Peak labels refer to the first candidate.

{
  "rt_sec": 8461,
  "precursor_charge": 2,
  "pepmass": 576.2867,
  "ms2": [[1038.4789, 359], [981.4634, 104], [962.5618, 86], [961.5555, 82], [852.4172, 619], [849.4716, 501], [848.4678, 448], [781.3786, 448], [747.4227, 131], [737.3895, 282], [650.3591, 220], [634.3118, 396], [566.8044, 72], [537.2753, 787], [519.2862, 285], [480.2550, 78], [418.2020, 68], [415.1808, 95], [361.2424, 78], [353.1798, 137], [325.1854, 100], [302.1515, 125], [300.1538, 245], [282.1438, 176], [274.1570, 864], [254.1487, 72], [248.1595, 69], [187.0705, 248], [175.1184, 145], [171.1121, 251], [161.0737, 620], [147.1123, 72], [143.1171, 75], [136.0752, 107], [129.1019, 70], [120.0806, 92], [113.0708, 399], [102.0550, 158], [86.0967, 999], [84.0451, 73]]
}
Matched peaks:
  175.1184 y1 +R
  519.2862 y5
  634.3118 y6 +D
  781.3786 y7 +F
  852.4172 y8 +A
  187.0705 b2 +EG
  300.1538 b3 +L
  418.2020 y8-NH3++
  282.1438 b3-H2O
  353.1798 b4-H2O
  102.0550 a1
  84.0451 imm. E-H2O
  86.0967 imm. L/I
  120.0806 imm. F
Suggested sequence: EGLAFDGSSIR
Estimated probability: 0.99
Calculated mass: 1150.5619 Da
Precursor mass error: -2.6 ppm
Intensity explained: 40%
Bonds covered: 6 of 10
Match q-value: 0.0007
Observed mass: 1150.559 Da
Specificity: one end was not made by the enzyme
Residues whose order the peaks leave open: E1-G2, G7-I10

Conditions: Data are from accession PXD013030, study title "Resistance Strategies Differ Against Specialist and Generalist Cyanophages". Sample details: organism: Synechococcus; treatment: cyanophage infection. Peptides were produced with trypsin as the protease. The fragmentation method was HCD, and the measurements were made on Q Exactive.